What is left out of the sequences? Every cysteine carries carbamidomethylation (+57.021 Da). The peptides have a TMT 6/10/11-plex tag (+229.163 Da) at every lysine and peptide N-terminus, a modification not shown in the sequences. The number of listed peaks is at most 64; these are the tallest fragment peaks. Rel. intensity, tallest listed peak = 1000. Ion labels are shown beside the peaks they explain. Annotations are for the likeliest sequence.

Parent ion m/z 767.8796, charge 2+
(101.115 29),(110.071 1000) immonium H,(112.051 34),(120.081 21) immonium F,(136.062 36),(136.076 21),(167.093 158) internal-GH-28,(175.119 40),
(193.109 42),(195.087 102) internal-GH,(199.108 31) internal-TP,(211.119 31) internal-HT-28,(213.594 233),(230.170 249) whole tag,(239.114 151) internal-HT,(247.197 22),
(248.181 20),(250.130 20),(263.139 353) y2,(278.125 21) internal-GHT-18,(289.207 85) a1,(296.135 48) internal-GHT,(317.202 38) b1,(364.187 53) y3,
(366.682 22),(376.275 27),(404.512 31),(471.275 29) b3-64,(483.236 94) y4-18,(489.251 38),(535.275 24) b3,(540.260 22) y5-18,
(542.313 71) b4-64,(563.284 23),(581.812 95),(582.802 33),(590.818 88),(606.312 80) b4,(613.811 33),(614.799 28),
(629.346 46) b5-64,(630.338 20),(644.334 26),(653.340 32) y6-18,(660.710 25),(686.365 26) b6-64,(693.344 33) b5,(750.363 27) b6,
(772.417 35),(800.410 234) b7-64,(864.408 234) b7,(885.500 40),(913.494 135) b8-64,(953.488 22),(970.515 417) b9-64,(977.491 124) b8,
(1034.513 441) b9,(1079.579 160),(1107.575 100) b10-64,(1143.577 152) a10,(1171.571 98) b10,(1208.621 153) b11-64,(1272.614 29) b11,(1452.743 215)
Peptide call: SM(+15.99)AASGNLGHTPF
Confidence in the match: 0.99
Modified residues: oxidation on M2; Calculated monoisotopic mass: 1533.7449 Da; Taxon: Homo sapiens; Measured neutral mass: 1533.745 Da; Peptide ends: one end was not made by the enzyme; Order not shown by the fragments: M2-A3, P12-F13

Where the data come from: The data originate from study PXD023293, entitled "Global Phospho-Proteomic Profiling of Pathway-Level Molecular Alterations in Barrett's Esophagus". Sample species: Homo sapiens. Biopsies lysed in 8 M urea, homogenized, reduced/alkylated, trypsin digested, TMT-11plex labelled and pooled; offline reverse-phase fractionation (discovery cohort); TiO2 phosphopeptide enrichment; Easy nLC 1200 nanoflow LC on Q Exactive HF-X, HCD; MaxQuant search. Recorded for this sample: material: esophageal biopsy; multiplexed: Barrett's esophagus, paired adjacent normal and non-Barrett's control biopsies. The proteins had been digested by trypsin. Tandem mass spectra were obtained on Q Exactive HF-X. Multiply charged fragments may be listed at their singly charged m/z, since the data were charge-deconvoluted.